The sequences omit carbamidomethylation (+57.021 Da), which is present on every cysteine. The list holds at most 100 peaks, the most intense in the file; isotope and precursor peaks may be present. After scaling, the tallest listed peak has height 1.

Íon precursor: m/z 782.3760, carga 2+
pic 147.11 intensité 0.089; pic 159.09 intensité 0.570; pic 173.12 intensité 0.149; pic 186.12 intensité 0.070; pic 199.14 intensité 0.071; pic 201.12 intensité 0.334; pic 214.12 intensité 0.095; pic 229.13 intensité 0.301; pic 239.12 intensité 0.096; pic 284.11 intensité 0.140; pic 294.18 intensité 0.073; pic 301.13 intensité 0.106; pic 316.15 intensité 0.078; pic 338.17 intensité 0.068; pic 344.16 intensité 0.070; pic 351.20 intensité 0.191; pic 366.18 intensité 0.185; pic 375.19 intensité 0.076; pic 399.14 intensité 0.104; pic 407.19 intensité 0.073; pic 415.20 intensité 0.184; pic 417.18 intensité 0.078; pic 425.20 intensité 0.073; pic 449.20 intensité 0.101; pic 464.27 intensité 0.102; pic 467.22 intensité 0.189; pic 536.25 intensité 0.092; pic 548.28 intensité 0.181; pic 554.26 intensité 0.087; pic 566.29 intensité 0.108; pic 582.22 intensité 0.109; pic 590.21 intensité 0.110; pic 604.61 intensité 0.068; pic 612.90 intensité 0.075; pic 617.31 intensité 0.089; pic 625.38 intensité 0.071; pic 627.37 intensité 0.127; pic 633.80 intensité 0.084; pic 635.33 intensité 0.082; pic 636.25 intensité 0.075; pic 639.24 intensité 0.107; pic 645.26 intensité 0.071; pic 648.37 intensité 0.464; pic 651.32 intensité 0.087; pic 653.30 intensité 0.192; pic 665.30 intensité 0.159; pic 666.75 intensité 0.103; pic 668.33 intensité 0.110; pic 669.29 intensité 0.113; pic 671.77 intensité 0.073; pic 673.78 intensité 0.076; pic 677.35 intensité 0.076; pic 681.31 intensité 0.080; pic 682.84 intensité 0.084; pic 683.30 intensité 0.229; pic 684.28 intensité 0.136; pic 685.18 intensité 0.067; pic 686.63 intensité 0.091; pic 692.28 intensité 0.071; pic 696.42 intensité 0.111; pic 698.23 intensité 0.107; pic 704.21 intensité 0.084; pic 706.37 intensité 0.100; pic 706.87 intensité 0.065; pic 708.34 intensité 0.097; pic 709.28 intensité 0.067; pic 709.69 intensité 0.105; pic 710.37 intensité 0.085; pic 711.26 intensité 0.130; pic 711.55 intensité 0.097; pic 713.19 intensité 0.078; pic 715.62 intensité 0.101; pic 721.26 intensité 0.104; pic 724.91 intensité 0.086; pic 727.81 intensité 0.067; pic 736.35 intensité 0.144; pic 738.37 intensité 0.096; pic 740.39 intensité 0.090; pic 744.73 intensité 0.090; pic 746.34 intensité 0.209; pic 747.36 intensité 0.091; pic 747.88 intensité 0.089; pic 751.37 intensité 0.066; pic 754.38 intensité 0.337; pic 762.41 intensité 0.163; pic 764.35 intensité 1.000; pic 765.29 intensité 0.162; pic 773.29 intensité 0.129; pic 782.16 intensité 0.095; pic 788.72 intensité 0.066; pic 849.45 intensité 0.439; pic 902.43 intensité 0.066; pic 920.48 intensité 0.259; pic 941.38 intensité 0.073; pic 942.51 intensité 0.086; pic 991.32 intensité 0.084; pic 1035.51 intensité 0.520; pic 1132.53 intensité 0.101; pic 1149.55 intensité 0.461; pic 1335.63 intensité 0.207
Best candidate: VEWNDASNPSLGFK
Chance of being right: 99%
Modified residues: none; Intensity explained: 29%; Bonds covered: 10 of 13; Observed mass: 1562.737 Da; Residues whose order the peaks leave open: V1-E2, P9-L11
Assignments: 147.11 y_1, 294.18 y_2, 351.20 y_3, 648.37 y_6, 762.41 y_7, 849.45 y_8, 920.48 y_9, 1035.51 y_10, 1149.55 y_11, 1335.63 y_12, 415.20 b_3, 1132.53 y_11-NH3, 201.12 a_2, 159.09 immonium W

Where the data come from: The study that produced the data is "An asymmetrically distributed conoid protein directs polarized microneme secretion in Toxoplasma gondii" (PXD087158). Source species: Toxoplasma gondii ME49. Recorded for this sample: extract: streptavidin enrichment of biotinylated proteins, in-gel tryptic digest. Enzymatic digestion was performed using trypsin.